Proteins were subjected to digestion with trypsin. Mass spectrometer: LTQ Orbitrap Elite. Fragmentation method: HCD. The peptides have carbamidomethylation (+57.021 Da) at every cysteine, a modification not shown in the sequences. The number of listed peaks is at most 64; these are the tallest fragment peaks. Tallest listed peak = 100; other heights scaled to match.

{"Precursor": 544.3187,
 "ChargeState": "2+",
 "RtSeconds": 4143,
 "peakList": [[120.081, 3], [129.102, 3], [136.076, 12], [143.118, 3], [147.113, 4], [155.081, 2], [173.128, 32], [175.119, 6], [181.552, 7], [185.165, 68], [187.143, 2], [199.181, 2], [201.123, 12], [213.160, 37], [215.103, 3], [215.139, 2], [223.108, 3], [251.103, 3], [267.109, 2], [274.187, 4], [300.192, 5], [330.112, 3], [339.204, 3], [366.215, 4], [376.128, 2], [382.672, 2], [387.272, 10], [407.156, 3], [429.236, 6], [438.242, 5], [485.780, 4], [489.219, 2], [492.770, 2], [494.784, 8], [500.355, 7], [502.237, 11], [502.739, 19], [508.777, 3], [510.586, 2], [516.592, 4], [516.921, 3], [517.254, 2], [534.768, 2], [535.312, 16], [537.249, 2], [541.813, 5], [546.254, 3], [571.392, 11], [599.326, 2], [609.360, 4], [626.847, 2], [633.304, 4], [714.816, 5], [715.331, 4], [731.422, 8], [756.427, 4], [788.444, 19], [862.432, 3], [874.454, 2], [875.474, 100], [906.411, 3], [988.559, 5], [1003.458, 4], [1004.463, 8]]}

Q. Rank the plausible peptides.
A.
* VLSGCAIIVR	99%

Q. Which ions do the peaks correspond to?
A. y1 (175.119); y2 (274.187); y3 (387.272); y4 (500.355); y5 (571.392); y6 (731.422); y6 2+ (366.215); y7 (788.444); y8 (875.474); y8 2+ (438.242); y9 (988.559); y9 2+ (494.784); b2 (213.160); b3 (300.192); y8-H2O 2+ (429.236); y9-H2O 2+ (485.780); b4-H2O (339.204); a2 (185.165); p-H2O 2+ (535.312); int LS-CO (173.128); int LS (201.123); int SGCA (376.128)